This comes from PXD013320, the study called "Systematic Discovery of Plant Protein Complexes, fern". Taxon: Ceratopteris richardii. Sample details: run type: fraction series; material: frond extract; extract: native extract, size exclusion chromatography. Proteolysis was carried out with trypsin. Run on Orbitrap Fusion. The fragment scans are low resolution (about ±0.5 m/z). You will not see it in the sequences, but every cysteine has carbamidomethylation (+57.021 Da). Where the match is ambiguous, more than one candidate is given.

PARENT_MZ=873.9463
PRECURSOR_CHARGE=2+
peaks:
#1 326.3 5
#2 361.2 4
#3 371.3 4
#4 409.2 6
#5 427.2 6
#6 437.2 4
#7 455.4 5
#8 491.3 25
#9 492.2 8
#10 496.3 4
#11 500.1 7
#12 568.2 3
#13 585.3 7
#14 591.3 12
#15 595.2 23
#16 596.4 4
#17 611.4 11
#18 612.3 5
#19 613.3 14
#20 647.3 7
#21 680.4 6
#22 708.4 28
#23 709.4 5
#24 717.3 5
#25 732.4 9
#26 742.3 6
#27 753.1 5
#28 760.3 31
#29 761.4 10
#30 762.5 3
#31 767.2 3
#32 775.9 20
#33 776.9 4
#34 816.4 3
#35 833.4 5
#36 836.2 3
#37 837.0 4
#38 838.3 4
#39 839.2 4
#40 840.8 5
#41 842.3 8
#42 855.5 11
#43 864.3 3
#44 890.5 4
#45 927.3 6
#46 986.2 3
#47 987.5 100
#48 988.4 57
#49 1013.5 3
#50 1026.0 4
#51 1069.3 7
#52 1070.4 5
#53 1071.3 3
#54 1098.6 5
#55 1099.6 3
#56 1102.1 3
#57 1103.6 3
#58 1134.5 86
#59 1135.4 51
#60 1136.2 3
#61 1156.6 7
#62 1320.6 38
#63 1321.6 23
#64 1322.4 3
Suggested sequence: EIALWFPEGITEWR - 0.99
Modified residues: none
Elemental formula: C84H119N19O22
Mass error: +0.2 ppm
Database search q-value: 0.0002
Protein match: Nucleoside diphosphate kinase (KP509_09G039900, A0A8T2U1Y9)
Protein positions: 126-139
Organism: Ceratopteris richardii
Measured neutral mass: 1745.878 Da
Fragment annotation: {"y_8": 987.5, "y_9": 1134.5, "y_8 iso1": 988.4, "y_9 iso1": 1135.4, "y_10": 1320.6, "b_6": 760.3, "y_11-H2O 2+": 708.4, "b_5-H2O": 595.2, "y_10 iso1": 1321.6, "b_5": 613.3, "y_4": 591.3, "a_6": 732.4, "b_10": 1156.6, "a_5": 585.3, "b_6-H2O": 742.3, "b_4": 427.2, "b_4-H2O": 409.2, "y_11 2+": 717.3, "y_7": 890.5, "b_5-H2O iso1": 596.4, "y_2": 361.2}